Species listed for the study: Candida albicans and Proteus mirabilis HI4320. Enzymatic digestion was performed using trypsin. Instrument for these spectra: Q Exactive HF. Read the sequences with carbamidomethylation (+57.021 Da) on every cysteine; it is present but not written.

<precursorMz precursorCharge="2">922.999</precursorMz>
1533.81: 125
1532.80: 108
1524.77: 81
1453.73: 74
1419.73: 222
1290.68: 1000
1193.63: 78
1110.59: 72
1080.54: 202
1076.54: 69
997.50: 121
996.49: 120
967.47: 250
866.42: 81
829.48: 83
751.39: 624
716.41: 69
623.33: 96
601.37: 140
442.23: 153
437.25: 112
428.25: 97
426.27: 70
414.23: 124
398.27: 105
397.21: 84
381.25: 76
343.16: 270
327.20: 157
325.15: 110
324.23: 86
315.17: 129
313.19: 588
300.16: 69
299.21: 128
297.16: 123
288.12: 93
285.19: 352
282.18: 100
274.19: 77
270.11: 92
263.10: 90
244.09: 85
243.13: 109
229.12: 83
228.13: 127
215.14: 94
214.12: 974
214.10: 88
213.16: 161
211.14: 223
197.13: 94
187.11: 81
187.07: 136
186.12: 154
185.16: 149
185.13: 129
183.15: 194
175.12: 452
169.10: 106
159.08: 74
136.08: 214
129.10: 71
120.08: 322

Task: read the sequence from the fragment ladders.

Neutral precursor mass: 1843.983 Da, from m/z 922.999 at charge 2+.

y ions read from the C-terminal end; the starting point is water plus a proton (19.018):
y1 175.12: +156.10 = R
y2 274.19: +99.07 = V
y3 437.25: +163.06 = Y
y4 623.33: +186.08 = W
y5 751.39: +128.06 = Q
y6 866.42: +115.03 = D
y7 967.47: +101.05 = T
y8 1080.54: +113.07 = L/I
y9 1193.63: +113.09 = L/I
y10 1290.68: +97.05 = P
y11 1419.73: +129.05 = E
y12 1532.80: +113.07 = L/I
Subtract the last y ion from the whole peptide (MH+): 312.19 = possibly R + R

With a proton (1.007) as the starting point, the b ladder from the N-terminus reads:
b? 214.12: +213.11 = possibly G + R, or N + V
b? 313.19: +99.07 = V
b? 426.27: +113.08 = L/I

Putting the steps together: [213.11 Da]VLEPLLTDQWYVR. This is not a full sequence. L is written for L/I.

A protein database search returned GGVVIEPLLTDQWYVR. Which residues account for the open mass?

Gap 213.11 -> GGV (213.111)
Whole peptide: calculated 1843.983 Da, measured 1843.983.

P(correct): 99%
Fragment assignments: Imm-Y = 136.08, y1 = 175.12, internal PL-CO = 183.15, internal VI-CO = 185.16, a3 = 186.12, internal LT-H2O = 197.13, internal PL = 211.14, internal VI = 213.16, b3 = 214.12, internal LT = 215.14, internal IE = 243.13, internal DQ = 244.09, y2 = 274.19, a4 = 285.19, b4 = 313.19, internal PLL = 324.23, a5 = 398.27, b5 = 426.27, y3 = 437.25, y4 = 623.33, y5 = 751.39, y6 = 866.42, y7 = 967.47, y8 = 1080.54, y9 = 1193.63, y10 = 1290.68, y11 = 1419.73, y12 = 1532.80, y12 isotope = 1533.81